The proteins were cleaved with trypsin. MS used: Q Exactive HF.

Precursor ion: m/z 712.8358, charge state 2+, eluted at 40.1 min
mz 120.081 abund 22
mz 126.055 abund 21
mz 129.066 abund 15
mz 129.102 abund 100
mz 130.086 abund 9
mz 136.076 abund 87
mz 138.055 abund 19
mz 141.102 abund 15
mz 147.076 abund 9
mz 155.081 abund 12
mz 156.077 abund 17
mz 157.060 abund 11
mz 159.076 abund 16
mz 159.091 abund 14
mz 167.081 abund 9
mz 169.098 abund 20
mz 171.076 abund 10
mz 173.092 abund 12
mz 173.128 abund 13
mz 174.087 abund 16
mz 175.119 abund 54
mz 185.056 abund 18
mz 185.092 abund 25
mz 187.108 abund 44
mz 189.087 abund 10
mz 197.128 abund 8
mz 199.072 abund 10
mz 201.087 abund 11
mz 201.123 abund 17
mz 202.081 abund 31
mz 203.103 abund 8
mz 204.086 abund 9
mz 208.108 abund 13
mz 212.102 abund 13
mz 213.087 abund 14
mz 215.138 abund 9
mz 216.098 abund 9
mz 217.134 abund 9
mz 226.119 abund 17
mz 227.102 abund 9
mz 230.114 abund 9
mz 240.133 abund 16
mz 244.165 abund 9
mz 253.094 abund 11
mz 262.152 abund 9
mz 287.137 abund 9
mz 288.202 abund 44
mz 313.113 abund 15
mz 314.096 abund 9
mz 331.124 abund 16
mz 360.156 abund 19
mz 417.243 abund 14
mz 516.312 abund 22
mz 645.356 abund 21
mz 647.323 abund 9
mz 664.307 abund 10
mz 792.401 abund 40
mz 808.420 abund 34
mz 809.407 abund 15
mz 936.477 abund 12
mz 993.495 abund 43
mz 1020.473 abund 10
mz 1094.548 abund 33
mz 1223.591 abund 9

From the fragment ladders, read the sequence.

A neutral mass of 1423.657 Da follows from the precursor at m/z 712.8358 with charge 2+.

The y-ion series, read from the C-terminus, with a start of 19.018 (water plus a proton):
y1 175.119: +156.101 = R
y2 288.202: +113.083 = L/I
y3 417.243: +129.041 = E
y4 516.312: +99.069 = V
y5 645.356: +129.044 = E
y6 808.420: +163.064 = Y
y7 936.477: +128.057 = Q
y8 993.495: +57.018 = G
y9 1094.548: +101.053 = T
y10 1223.591: +129.043 = E
Delta mass, final y ion to intact peptide (MH+): 201.07 = a gap that could be N + S

b ladder as read from the N-terminus, with a proton (1.007) as the base:
b2 202.081: +201.074 = a gap that could be N + S
b3 331.124: +129.043 = E

Combined: [gap 201.074]ETGQYEVELR. These steps give only the mass of each gap. Mass does not tell L from I, so L stands for either.

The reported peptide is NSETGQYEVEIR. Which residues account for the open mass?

201.074: NS, 201.075 by calculation
The whole peptide comes to 1423.658 Da, against 1423.657 measured.

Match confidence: 99%
Annotated peaks:
136.076: imm. Y
174.087: a2
175.119: y1
185.056: b2-NH3
202.081: b2
288.202: y2
313.113: b3-H2O
314.096: b3-NH3
331.124: b3
417.243: y3
516.312: y4
645.356: y5
808.420: y6
936.477: y7
993.495: y8
1094.548: y9
1223.591: y10